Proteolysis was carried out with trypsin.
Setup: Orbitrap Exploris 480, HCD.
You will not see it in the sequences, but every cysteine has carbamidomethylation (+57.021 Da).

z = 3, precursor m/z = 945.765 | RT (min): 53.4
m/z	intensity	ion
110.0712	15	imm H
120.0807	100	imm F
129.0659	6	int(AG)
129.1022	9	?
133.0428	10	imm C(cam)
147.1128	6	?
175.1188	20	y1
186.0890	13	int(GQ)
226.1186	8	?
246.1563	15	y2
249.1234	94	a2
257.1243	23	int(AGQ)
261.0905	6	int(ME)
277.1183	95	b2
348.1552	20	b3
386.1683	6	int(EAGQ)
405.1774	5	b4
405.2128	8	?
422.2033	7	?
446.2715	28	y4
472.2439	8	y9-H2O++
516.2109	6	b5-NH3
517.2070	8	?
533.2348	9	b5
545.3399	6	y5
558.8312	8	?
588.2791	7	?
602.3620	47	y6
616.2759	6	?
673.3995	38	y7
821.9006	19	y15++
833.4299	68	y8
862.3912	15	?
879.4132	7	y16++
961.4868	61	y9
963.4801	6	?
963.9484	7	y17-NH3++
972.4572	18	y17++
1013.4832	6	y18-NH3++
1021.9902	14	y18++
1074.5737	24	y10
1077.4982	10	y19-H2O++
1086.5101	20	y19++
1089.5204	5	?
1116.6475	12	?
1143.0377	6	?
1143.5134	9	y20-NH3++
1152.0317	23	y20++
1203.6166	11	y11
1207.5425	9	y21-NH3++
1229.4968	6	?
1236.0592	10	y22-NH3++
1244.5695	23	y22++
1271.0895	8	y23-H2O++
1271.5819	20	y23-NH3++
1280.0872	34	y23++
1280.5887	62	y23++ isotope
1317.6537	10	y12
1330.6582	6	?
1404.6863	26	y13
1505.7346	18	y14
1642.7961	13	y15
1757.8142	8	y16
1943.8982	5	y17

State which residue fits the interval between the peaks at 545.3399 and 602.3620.
The match is glycine (G): gap 57.0221, residue mass 57.0215.

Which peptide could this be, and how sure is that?
1. FEAGQMEVWDHTSNELQCAGVTVAR (0.99)

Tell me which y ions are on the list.
y1, y2, y4, y5, y6, y7, y8, y9, y10, y11, y12, y13, y14, y15, y16, y17, y18, y19, y20, y22 and y23.

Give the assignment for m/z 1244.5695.
The m/z 1244.5695 peak is y22++, meaning the last 22 residues (GQMEVWDHTSNELQCAGVTVAR), charge 2+.

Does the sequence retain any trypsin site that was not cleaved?
Count: 0.

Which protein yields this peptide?
11S globulin (HID58_036973, A0ABQ8C9A8, Brassica napus), residues 52 to 76; number of other genes with the same peptide: 3.